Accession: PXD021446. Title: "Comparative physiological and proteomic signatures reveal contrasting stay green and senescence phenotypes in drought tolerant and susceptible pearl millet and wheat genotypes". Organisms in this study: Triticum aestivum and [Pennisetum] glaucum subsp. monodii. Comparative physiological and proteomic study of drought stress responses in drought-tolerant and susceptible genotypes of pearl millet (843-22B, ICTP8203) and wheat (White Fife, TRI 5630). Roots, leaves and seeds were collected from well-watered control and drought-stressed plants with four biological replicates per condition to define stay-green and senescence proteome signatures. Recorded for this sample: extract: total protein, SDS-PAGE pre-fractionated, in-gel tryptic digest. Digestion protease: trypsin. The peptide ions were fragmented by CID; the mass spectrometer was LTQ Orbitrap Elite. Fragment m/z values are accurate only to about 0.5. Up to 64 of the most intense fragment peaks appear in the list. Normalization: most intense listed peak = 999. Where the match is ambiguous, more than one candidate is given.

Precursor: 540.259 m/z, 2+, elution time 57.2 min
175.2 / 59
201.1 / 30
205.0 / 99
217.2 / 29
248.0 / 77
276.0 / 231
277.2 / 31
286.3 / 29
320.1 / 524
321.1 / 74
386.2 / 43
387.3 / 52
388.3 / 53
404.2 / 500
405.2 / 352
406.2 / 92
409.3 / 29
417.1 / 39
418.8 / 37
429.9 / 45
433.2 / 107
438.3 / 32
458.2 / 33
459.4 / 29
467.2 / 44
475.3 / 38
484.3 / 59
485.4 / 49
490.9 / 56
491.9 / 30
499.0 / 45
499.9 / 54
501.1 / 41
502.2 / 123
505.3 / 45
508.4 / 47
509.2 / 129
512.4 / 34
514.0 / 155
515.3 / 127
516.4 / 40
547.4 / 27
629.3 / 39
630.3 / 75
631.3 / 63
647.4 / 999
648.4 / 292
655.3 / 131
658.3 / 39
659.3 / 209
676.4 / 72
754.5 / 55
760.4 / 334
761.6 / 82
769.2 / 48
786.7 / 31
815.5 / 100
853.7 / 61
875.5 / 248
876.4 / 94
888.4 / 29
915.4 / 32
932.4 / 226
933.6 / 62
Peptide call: FGDLNEQTR
Posterior probability: 0.99
Molecular formula: C45H70N14O17; Calculated mass: 1078.5043 Da; Matched intensity: 65%; Cleavages seen: 8 of 8; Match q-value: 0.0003; Neutral mass: 1078.503 Da
Peaks accounted for:
175.2: y1
205.0: b2
276.0: y2
320.1: b3
386.2: y3-H2O
387.3: y3-NH3
404.2: y3
433.2: b4
515.3: y4-H2O
516.4: y4-H2O isotope
547.4: b5
629.3: y5-H2O
630.3: y5-NH3
647.4: y5
648.4: y5 isotope
658.3: b6-H2O
659.3: b6-NH3
676.4: b6
760.4: y6
761.6: y6 isotope
875.5: y7
876.4: y7 isotope
888.4: b8-NH3
915.4: y8-NH3
932.4: y8
933.6: y8 isotope